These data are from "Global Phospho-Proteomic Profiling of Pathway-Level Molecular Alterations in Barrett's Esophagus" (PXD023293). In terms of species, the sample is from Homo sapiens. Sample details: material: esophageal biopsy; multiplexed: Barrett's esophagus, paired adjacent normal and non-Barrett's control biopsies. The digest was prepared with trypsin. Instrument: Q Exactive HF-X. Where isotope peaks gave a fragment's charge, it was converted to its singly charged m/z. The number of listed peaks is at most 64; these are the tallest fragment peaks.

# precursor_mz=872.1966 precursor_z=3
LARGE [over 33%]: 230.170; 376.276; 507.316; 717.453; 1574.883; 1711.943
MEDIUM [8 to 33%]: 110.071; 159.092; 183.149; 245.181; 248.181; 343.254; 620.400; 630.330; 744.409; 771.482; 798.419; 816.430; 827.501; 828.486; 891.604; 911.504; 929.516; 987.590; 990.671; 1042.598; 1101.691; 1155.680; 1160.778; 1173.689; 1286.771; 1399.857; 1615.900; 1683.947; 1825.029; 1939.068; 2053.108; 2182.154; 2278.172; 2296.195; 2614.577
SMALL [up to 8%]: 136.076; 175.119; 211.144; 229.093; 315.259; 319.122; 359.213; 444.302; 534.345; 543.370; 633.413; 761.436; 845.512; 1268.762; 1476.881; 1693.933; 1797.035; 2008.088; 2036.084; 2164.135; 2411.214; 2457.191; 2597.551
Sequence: (tmt)-EVGDVSILINNAGIVTGK(tmt)K(tmt)
Est. probability: 99%
Alternatives: n/a
Elemental formula: C108[13C]12H207N26[15N]3O34
Monoisotopic mass: 2613.5674 Da
Error: +0.2 ppm
Share of listed intensity explained: 25%
Backbone bonds with an ion: 11 of 18
Measured neutral mass: 2613.568 Da
Residues whose order the peaks leave open: V2-D4, V5-S6, N10-A12, G13-I14, G17-K18
Matched peaks:
whole tag 230.170
b1 359.213
y1 376.276
b4 630.330
b6-H2O 798.419
b6 816.430
y4 891.604
b7-H2O 911.504
b7 929.516
y5 990.671
b8 1042.598
b9 1155.680
y7 1160.778
a16 1797.035
b16 1825.029
precursor 2614.577